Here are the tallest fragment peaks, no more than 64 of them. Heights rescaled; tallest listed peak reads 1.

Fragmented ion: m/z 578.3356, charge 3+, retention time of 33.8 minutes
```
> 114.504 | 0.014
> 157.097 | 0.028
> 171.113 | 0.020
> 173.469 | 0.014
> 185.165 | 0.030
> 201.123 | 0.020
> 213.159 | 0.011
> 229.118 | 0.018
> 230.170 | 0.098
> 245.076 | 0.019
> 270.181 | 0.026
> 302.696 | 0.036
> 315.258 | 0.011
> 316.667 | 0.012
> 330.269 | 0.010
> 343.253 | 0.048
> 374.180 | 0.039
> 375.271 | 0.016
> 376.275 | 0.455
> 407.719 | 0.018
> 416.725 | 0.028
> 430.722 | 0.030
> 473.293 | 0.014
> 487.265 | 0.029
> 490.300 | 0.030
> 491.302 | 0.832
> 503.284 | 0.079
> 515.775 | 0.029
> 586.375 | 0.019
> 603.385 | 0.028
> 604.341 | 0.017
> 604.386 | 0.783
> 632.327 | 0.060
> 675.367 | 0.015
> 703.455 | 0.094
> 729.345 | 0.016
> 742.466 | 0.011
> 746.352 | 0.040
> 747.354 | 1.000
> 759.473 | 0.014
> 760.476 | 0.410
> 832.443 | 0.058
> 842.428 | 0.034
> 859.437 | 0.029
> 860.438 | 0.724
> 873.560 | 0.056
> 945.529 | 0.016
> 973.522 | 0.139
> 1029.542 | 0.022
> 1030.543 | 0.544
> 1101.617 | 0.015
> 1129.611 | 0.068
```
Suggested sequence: [TMT6plex]-IC[Carbamidomethyl]EDILGVLDK[TMT6plex] (very high)
Modifications: a TMT 6/10/11-plex tag on the N-terminus, carbamidomethylation on C2 and a TMT 6/10/11-plex tag on K11
Chemical formula: C71[13C]8H135N15[15N]2O23S
Precursor error: +0.2 ppm
Matched intensity: 93%
Backbone bonds with an ion: 10 of 10
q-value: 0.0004
From protein: Putative 14-3-3 protein (CTHT_0054410, G0SBQ5)
Position in protein: 74-84
Observed mass: 1731.985 Da
Order not shown by the fragments: none
Assigned peaks:
747.354,b4
491.302,y2
604.386,y3
860.438,b5
1030.543,b7
376.275,y1
760.476,y5
973.522,b6
230.170,intact tag
703.455,y4
503.284,b2
1129.611,b8
632.327,b3
832.443,a5
873.560,y6
343.253,b1
302.696,y3²⁺
842.428,b5-H2O
185.165,internal VL-CO
157.097,internal GV
270.181,internal LGV
171.113,internal LG
201.123,internal DI-CO
586.375,y3-H2O
245.076,internal ED
229.118,internal DI
945.529,a6
729.345,b4-H2O
1101.617,a8
473.293,y2-H2O
213.159,internal VL
742.466,y5-H2O
315.258,a1

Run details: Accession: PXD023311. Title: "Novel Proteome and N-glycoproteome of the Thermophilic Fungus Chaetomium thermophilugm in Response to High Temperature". Taxonomy: Thermochaetoides thermophila. The sample: strain: CGMCC 3.17990; material: mycelium; medium: CCM medium; time: 3 days growth; temperature: 30, 50 and 55 °C mixed in one TMT set; fraction: 2. The peptides come from proteins digested with trypsin. Acquired on Q Exactive Plus with HCD.